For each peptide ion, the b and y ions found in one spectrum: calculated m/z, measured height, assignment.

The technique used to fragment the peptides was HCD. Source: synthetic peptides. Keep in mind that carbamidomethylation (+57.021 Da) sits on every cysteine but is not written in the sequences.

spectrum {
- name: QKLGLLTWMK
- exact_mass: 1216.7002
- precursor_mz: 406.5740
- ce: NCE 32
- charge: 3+
m/z | Height | Ion
:-: | :-: | :-:
147.113 | 60 | y1+
278.153 | 86 | y2+
370.245 | 5 | b3+
427.266 | 5 | b4+
464.233 | 52 | y3+
565.280 | 100 | y4+
678.364 | 24 | y5+
848.470 | 10 | y7+
}

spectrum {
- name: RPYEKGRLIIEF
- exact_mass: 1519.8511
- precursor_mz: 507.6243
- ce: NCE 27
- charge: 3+
m/z | Height | Ion
:-: | :-: | :-:
166.086 | 34 | y1+
254.161 | 1 | b2+
295.129 | 3 | y2+
408.213 | 14 | y3+
417.224 | 1 | b3+
444.246 | 2 | b7++
500.788 | 2 | b8++
546.267 | 2 | b4+
557.330 | 21 | b9++
613.872 | 47 | b10++
678.393 | 100 | b11++
847.504 | 1 | y7+
}

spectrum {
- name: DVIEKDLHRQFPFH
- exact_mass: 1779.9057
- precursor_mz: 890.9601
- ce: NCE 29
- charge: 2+
m/z | Height | Ion
:-: | :-: | :-:
156.077 | 100 | y1+
215.103 | 40 | b2+
303.145 | 15 | y2+
328.187 | 25 | b3+
400.198 | 91 | y3+
457.229 | 10 | b4+
541.288 | 2 | y8++
547.266 | 15 | y4+
585.324 | 5 | b5+
598.802 | 3 | y9++
617.831 | 6 | b10++
662.849 | 35 | y10++
675.325 | 5 | y5+
691.365 | 28 | b11++
700.351 | 27 | b6+
727.370 | 25 | y11++
739.891 | 24 | b12++
783.912 | 33 | y12++
813.425 | 69 | b13++
813.435 | 69 | b7+
831.426 | 34 | y6+
833.447 | 20 | y13++
950.494 | 13 | b8+
968.485 | 36 | y7+
1081.569 | 33 | y8+
1106.595 | 12 | b9+
1196.596 | 48 | y9+
1234.654 | 12 | b10+
1324.691 | 23 | y10+
1381.722 | 49 | b11+
1453.734 | 19 | y11+
1566.818 | 3 | y12+
1625.844 | 18 | b13+
}

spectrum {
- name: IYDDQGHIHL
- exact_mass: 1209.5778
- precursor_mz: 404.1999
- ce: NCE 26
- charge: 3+
m/z | Height | Ion
:-: | :-: | :-:
132.102 | 14 | y1+
269.161 | 32 | y2+
277.155 | 6 | b2+
288.666 | 2 | y5++
352.696 | 12 | y6++
382.245 | 13 | y3+
410.209 | 27 | y7++
467.723 | 76 | y8++
519.304 | 10 | y4+
540.249 | 13 | b9++
549.254 | 100 | y9++
576.325 | 40 | y5+
704.384 | 12 | y6+
819.411 | 32 | y7+
829.348 | 9 | b7+
934.438 | 34 | y8+
}